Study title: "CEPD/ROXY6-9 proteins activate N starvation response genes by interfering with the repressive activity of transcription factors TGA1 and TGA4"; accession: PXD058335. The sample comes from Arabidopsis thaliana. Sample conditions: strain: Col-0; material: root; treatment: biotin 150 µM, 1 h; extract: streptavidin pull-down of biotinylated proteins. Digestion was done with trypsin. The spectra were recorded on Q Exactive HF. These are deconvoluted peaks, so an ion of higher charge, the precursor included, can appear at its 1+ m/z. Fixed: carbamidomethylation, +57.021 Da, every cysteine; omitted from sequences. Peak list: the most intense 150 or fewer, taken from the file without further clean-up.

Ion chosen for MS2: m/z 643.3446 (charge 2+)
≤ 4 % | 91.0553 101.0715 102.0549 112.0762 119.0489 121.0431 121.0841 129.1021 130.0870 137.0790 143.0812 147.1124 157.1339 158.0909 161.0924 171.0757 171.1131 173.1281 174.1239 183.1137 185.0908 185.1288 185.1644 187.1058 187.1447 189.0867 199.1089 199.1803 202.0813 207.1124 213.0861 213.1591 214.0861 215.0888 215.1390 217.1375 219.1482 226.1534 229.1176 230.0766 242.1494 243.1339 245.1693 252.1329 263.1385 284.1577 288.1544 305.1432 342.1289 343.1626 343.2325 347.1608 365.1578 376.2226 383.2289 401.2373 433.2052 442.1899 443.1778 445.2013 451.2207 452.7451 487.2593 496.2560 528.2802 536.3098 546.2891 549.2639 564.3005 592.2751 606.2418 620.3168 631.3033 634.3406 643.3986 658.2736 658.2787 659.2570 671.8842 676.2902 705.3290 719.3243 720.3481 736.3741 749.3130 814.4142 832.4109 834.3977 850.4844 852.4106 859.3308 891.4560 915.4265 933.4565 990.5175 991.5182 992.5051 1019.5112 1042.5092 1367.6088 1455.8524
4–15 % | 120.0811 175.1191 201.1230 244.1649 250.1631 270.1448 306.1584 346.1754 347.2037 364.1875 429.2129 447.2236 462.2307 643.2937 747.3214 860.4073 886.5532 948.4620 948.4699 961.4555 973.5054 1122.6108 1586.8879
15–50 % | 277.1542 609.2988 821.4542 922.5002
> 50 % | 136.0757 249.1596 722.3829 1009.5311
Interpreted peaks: [(175.1191, "y1"), (347.2037, "y3"), (462.2307, "y4"), (609.2988, "y5"), (722.3829, "y6"), (821.4542, "y7"), (922.5002, "y8"), (1009.5311, "y9"), (1122.6108, "y10"), (277.1542, "b2"), (364.1875, "b3"), (564.3005, "b5"), (158.0909, "y1-NH3"), (445.2013, "y4-NH3"), (592.2751, "y5-NH3"), (452.7451, "y8-H2O^2"), (991.5182, "y9-H2O"), (346.1754, "b3-H2O"), (447.2236, "b4-H2O"), (546.2891, "b5-H2O"), (992.5051, "b9-H2O"), (249.1596, "a2"), (536.3098, "a5"), (634.3406, "precursor-H2O^2"), (161.0924, "int ST-CO"), (171.0757, "int ST-H2O"), (173.1281, "int LS-CO"), (183.1137, "int LS-H2O"), (185.1644, "int VL-CO"), (189.0867, "int ST"), (201.1230, "int LS"), (213.1591, "int VL"), (270.1448, "int STV-H2O"), (288.1544, "int STV"), (401.2373, "int LSTV"), (120.0811, "immonium F"), (136.0757, "immonium Y"), (121.0841, "immonium F+i"), (137.0790, "immonium Y+i"), (250.1631, "a2+i")]
Putative peptide: YLSTVLFDATR (confidence 0.99)
Elemental formula: C59H92N14O18; Explained intensity: 73%; Precursor neutral mass: 1284.675 Da